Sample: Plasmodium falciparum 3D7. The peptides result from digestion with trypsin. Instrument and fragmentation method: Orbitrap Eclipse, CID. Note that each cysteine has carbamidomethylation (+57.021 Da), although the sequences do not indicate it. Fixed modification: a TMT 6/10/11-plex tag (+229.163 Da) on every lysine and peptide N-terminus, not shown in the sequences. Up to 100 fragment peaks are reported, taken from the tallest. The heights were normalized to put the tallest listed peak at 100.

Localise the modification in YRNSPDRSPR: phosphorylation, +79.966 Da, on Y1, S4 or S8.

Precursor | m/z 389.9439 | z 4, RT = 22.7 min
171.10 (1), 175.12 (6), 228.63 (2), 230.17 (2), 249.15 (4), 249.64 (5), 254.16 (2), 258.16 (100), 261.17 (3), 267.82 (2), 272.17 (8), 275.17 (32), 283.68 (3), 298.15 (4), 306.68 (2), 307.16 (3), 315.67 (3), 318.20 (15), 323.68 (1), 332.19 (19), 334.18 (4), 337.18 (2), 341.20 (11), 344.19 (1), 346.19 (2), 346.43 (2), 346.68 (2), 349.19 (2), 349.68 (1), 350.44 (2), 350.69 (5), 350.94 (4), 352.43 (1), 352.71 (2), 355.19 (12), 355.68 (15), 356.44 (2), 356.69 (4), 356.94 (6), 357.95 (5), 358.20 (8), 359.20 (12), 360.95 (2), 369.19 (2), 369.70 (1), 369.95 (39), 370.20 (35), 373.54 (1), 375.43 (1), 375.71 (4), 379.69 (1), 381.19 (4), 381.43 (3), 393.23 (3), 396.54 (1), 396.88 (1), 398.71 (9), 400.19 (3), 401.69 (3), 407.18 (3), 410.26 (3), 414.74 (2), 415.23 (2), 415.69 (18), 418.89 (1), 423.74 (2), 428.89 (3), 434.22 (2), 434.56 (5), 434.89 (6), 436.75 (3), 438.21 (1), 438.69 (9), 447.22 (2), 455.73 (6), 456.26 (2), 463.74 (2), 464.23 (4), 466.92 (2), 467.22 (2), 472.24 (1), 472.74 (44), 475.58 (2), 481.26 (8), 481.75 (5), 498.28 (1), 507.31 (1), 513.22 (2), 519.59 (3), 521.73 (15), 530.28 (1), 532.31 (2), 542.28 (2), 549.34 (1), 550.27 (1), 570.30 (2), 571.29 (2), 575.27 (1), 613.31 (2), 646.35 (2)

With the modification on S4 there is a fit to b2++ at 275.17, b3++ at 332.19 and b1 at 393.23; with it on Y1 there is not. Compatible with y4++ at 258.16, b4++ at 415.69 and b6++ at 521.73: S4. Not compatible: S8. With the modification at S4, the peptide reads YRNS[Phospho]PDRSPR.

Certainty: 99%
Fragment ions: 171.10 [y3-H2O++]; 175.12 [y1]; 230.17 [intact tag]; 249.15 [y4-H2O++]; 249.64 [y4-NH3++]; 254.16 [y2-H2O]; 258.16 [y4++]; 272.17 [y2]; 275.17 [b2++]; 307.16 [y5-NH3++]; 315.67 [y5++]; 323.68 [b3-NH3++]; 332.19 [b3++]; 341.20 [y3-H2O]; 355.19 [y6-H2O++]; 355.68 [y6-NH3++]; 359.20 [y3]; 369.19 [int(PDR)]; 393.23 [b1]; 398.71 [y7-H3PO4++]; 400.19 [b7+++]; 407.18 [b4-NH3++]; 415.23 [b5-H3PO4++]; 415.69 [b4++]; 438.69 [y7-H2O++]; 455.73 [y8-H3PO4++]; 472.74 [b6-H3PO4++]; 498.28 [y4-NH3]; 513.22 [b6-NH3++]; 519.59 [prec+++]; 521.73 [b6++]; 532.31 [b2-NH3]; 549.34 [b2]; 613.31 [y5-NH3]; 646.35 [b3-NH3]